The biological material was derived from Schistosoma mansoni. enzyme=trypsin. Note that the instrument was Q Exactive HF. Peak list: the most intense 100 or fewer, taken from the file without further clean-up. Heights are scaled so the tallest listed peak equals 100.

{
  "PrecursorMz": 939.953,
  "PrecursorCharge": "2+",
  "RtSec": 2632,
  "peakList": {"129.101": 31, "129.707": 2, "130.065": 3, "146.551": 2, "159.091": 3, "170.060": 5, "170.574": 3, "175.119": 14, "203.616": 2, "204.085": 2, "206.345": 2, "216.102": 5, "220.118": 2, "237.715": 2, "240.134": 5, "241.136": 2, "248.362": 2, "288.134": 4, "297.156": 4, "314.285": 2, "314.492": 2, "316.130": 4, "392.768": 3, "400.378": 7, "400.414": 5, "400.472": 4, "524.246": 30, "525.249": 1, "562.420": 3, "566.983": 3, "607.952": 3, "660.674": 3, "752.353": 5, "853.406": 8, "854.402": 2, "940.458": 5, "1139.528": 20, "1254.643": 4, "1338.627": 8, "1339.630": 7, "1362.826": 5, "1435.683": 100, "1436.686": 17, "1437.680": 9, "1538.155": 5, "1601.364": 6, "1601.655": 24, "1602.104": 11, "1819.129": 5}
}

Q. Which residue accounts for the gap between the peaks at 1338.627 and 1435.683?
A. The separation is 97.056, consistent with proline (P) at residue mass 97.053.

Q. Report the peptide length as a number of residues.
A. A total of 16 residues.

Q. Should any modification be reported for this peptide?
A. Modifications to report: none.

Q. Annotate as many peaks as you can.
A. y1 +R (175.119) | y4 +SFD (524.246) | y6 +LD (752.353) | y7 +T (853.406) | y10 +NTA (1139.528) | y12 +AQ (1338.627) | y13 +P (1435.683) | b2 +WE (316.130) | a2 (288.134) | int(PAQ) (297.156) | imm. W (159.091) | y4 iso1 (525.249) | y7 iso1 (854.402) | y12 iso1 (1339.630) | y13 iso1 (1436.686) | y13 iso2 (1437.680)

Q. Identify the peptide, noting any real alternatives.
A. WEKPAQNTATLDSFDR
Probability correct: 0.99